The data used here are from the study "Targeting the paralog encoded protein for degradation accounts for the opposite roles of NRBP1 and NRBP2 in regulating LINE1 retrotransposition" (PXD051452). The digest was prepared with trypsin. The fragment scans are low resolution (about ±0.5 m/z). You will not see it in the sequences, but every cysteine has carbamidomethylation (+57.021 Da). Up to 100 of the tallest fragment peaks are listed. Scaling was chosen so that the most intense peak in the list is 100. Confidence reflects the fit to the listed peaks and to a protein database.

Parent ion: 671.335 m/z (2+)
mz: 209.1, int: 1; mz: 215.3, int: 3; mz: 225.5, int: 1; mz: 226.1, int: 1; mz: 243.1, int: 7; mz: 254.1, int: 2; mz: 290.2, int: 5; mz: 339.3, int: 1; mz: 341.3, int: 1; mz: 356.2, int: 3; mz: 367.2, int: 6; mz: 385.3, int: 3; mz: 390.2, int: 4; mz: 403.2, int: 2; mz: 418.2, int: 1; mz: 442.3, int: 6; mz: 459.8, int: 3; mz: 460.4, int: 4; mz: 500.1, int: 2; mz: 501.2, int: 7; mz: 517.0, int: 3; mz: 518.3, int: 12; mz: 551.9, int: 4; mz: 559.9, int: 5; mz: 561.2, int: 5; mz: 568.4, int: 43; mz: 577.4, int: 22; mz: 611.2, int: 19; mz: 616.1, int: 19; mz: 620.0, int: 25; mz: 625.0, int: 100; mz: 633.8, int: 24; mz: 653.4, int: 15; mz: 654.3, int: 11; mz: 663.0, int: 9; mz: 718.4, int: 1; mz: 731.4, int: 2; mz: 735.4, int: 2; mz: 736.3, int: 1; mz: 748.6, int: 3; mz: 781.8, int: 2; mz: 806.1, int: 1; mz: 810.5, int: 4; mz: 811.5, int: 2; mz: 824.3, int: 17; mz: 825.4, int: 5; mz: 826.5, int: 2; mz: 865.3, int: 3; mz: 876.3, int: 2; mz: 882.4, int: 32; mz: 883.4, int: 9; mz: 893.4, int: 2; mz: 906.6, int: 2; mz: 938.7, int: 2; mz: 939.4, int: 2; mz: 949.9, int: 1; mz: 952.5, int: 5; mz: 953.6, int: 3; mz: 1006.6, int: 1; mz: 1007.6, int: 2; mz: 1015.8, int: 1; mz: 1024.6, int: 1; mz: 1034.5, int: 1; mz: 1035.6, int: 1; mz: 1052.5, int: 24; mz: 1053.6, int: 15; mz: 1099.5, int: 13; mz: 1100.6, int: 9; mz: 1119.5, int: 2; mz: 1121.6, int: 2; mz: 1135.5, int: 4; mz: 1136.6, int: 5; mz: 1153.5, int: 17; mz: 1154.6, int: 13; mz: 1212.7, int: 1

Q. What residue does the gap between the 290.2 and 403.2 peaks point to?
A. The gap is 113.0, which matches leucine or isoleucine (L/I), residue mass 113.1.

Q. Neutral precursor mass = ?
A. Taking the proton mass 1.00728 off the m/z and then multiplying by 2 gives 1340.655 Da.

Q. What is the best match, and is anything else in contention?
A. NKFQCGFGLTIG
Confidence: almost certain, 99%

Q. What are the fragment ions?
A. 625.0 (b11-H2O 2+) | 568.4 (b10-H2O 2+) | 882.4 (b7) | 1052.5 (b9) | 633.8 (b11 2+) | 577.4 (b10 2+) | 1153.5 (b10) | 824.3 (y8) | 1053.6 (b9 13C) | 1154.6 (b10 13C) | 1099.5 (y10) | 518.3 (b4) | 1100.6 (y10 13C) | 883.4 (b7 13C) | 243.1 (b2) | 501.2 (b4-NH3) | 442.3 (y5-H2O) | 290.2 (y3) | 1136.6 (b10-NH3) | 825.4 (y8 13C) | 952.5 (y9) | 390.2 (b3) | 1135.5 (b10-H2O) | 460.4 (y5) | 385.3 (y4-H2O) | 953.6 (y9 13C) | 865.3 (b7-NH3) | 939.4 (b8) | 500.1 (b4-H2O) | 403.2 (y4)